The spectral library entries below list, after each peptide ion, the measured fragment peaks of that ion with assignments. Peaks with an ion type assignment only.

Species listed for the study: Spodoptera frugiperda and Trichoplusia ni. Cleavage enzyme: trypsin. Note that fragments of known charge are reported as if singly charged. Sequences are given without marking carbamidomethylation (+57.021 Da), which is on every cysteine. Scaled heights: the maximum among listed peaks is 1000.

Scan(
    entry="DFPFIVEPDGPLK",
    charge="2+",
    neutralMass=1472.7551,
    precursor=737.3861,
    peaks=[(120.081, 474, "imm F"), (129.102, 324, "y1-H2O"), (130.086, 177, "y1-NH3"), (147.113, 355, "y1"), (235.107, 386, "a2"), (263.102, 156, "b2"), (326.171, 146, "internal-VEP"), (357.249, 83, "y3"), (358.212, 321, "internal-PFI"), (360.155, 170, "b3"), (414.272, 585, "y4"), (480.246, 77, "internal-PDGPL"), (507.225, 46, "b4"), (529.296, 47, "y5"), (608.343, 106, "y6-H2O"), (626.351, 1000, "y6"), (755.392, 240, "y7"), (854.461, 700, "y8"), (967.545, 609, "y9"), (1114.614, 331, "y10"), (1211.675, 110, "y11")]
)
Est. probability: 0.99

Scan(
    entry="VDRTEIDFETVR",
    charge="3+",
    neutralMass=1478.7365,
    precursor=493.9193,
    peaks=[(112.087, 50, "imm R-NH3"), (120.081, 1000, "imm F"), (158.092, 133, "y1-NH3"), (175.119, 633, "y1"), (187.108, 50, "a2"), (274.187, 78, "y2"), (358.208, 45, "y3-NH3"), (371.203, 48, "b3"), (375.235, 461, "y3"), (387.199, 44, "internal-RTE"), (472.249, 65, "b4"), (486.265, 182, "y4-H2O"), (502.226, 61, "internal-DRTE"), (504.278, 411, "y4"), (573.301, 257, "a5"), (601.293, 588, "b5"), (633.322, 312, "y10(2+)"), (651.347, 360, "y5"), (686.384, 116, "a6"), (690.841, 39, "y11(2+)"), (714.378, 51, "b6"), (748.358, 48, "y6-H2O"), (766.372, 240, "y6"), (829.404, 398, "b7")]
)
Est. probability: 0.99

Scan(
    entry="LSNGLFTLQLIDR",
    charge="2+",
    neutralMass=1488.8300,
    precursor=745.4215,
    peaks=[(120.081, 145, "imm F"), (158.092, 31, "y1-NH3"), (173.128, 115, "a2"), (175.119, 508, "y1"), (183.113, 50, "b2-H2O"), (201.123, 117, "b2"), (241.093, 38, "internal-SNG-H2O"), (259.104, 183, "internal-SNG"), (285.155, 159, "internal-NGL"), (290.146, 93, "y2"), (344.193, 105, "a4"), (354.176, 68, "b4-H2O"), (355.160, 77, "b4-NH3"), (372.187, 158, "b4"), (403.230, 87, "y3"), (490.264, 29, "internal-FTLQ"), (516.314, 134, "y4"), (627.352, 86, "y5-NH3"), (644.372, 186, "y5"), (757.457, 232, "y6"), (858.504, 576, "y7"), (987.558, 85, "y8-H2O"), (1005.571, 1000, "y8"), (1118.657, 130, "y9"), (1175.677, 227, "y10"), (1289.720, 98, "y11"), (1359.735, 25, "y12-NH3"), (1376.753, 68, "y12")]
)
Est. probability: 0.99